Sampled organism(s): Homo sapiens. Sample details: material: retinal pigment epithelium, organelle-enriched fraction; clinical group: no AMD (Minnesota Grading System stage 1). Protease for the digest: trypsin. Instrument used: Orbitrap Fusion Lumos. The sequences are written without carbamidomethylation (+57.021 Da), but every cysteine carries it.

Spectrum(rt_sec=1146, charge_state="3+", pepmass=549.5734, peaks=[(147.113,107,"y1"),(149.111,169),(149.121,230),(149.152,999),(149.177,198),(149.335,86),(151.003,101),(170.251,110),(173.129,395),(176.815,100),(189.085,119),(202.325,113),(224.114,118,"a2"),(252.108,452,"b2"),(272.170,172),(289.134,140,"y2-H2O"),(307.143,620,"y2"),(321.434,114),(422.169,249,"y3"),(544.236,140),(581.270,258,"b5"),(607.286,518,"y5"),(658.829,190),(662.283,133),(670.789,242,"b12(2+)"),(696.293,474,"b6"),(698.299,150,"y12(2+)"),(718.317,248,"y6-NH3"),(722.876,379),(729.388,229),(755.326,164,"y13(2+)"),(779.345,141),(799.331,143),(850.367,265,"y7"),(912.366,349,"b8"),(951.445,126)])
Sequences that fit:
#1 HNSLEDTDQGKN(+0.98)CK 0.99
Elemental formula: C64H103N21O28S
Calculated mass: 1645.7002 Da
Mass error: -1.1 ppm
Backbone bonds with an ion: 10 of 13
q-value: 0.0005
From protein: BTB/POZ domain-containing protein KCTD4 (KCTD4, Q8WVF5)
Order not shown by the fragments: S3-E5, G10-K11